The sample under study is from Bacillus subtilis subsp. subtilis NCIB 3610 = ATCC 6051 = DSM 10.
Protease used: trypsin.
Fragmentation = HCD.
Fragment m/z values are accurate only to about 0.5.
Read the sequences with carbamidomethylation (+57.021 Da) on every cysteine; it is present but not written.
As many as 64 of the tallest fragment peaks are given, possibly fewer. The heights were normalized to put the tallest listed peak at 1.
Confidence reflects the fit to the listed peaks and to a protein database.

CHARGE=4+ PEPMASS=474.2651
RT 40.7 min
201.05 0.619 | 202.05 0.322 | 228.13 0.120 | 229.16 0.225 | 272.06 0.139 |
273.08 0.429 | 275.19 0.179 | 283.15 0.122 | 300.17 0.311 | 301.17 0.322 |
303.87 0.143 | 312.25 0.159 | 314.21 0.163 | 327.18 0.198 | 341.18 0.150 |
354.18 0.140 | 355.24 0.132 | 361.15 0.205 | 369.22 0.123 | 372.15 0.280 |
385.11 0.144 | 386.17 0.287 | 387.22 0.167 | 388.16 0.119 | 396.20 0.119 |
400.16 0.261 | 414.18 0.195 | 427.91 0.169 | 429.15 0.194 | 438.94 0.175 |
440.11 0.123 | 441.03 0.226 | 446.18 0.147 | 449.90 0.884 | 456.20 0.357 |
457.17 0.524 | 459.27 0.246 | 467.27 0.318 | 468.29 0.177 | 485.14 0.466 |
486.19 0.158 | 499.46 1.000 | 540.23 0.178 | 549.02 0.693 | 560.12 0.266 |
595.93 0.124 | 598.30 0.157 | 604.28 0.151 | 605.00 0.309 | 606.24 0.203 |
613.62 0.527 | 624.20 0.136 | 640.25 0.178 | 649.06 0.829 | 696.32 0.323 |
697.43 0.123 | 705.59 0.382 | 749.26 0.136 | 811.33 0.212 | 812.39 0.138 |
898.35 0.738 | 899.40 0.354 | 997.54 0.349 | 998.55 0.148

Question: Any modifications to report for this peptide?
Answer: No modifications to list.

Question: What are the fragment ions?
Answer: 275.19 y2 | 388.16 y3 | 696.32 y6 | 811.33 y7 | 898.35 y8 | 997.54 y9 | 499.46 y9²⁺ | 549.02 y10²⁺ | 613.62 y11²⁺ | 649.06 y12²⁺ | 705.59 y13²⁺ | 272.06 b3 | 386.17 b5 | 485.14 b6 | 598.30 b7 | 400.16 b9²⁺ | 486.19 b6 13C | 697.43 y6 13C | 812.39 y7 13C | 899.40 y8 13C | 998.55 y9 13C

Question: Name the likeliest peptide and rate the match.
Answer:
  ALSGGVIAEVVSDGNHLKK (99%)

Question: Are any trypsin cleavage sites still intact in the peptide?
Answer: 1 missed, following K18.

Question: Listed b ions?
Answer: b3, b5, b6, b7 and b9.

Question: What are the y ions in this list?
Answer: y2, y3, y6, y7, y8, y9, y10, y11, y12 and y13.